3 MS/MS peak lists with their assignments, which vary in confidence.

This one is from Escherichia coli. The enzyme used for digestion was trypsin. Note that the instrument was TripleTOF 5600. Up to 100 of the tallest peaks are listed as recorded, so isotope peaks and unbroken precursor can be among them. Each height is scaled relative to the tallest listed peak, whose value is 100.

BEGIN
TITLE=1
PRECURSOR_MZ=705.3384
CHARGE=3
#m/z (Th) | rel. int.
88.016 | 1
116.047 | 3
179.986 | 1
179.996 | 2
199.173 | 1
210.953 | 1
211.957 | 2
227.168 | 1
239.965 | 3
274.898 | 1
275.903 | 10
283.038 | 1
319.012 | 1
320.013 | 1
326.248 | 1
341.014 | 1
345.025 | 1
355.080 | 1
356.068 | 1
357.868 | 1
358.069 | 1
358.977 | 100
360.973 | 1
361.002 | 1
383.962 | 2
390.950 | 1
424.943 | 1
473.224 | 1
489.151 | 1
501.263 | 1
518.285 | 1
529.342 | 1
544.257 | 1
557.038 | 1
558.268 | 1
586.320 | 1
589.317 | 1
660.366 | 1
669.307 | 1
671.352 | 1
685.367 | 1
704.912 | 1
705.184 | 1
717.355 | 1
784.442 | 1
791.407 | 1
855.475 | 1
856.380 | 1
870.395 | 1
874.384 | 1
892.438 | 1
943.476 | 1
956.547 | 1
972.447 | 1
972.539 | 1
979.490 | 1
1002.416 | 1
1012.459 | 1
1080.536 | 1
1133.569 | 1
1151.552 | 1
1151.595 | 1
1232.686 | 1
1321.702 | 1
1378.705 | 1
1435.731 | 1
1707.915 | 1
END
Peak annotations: y4 558.27, b6 660.37, b7 791.41, b12-H2O 1378.71
Putative peptide: KVTAYPMEHPLEC[Carbamidomethyl]YGYR, 60%; alternatively anything else, 40%

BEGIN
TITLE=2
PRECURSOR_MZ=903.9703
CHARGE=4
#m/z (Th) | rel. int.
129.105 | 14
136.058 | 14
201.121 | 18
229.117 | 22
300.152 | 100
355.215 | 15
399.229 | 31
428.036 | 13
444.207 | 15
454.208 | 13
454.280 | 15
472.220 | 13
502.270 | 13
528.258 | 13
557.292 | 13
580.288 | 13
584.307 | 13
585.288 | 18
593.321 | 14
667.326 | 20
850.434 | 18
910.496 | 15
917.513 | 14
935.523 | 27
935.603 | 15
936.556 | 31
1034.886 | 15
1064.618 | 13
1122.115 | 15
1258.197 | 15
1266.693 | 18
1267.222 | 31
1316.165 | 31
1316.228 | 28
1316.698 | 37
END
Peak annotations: y3 355.22, y4 454.28, y9 935.52, b2 229.12, b3 300.15, b4 399.23, y9-H2O 917.51, y23-H3PO4 2+ 1266.69, y24-H3PO4 2+ 1316.23, a2 201.12, int PYQL 502.27
Putative peptide: DIAVLEDAGVPYQLLES[Phospho]SRLAEVEPALAEVAHK, 40%; alternatively DIAVLEDAGVPYQLLESS[Phospho]RLAEVEPALAEVAHK, 35%; alternatively DIAVLEDAGVPY[Phospho]QLLESSRLAEVEPALAEVAHK, 15%
The peaks do not settle the modification site.

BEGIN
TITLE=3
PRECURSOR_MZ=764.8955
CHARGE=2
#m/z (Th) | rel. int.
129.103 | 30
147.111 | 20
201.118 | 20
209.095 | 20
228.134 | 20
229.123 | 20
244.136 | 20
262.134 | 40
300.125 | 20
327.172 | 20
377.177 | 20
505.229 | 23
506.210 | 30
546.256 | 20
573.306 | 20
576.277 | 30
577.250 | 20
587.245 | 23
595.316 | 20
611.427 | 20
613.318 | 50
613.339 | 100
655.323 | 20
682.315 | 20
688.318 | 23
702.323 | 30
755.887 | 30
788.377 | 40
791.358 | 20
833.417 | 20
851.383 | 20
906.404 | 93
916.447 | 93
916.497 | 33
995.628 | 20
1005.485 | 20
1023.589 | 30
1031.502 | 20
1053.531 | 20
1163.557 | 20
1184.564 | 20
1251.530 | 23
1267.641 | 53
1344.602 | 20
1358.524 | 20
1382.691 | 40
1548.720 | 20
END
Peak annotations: y1 147.11, y4 506.21, y8 916.45, y9 1031.50, b5 613.34, b9 1023.59, b11 1267.64, b12 1382.69, y1-H2O 129.10, b5-H2O 595.32, prec-H2O 2+ 755.89
Putative peptide: RVEIDPSLLEDDK, 90%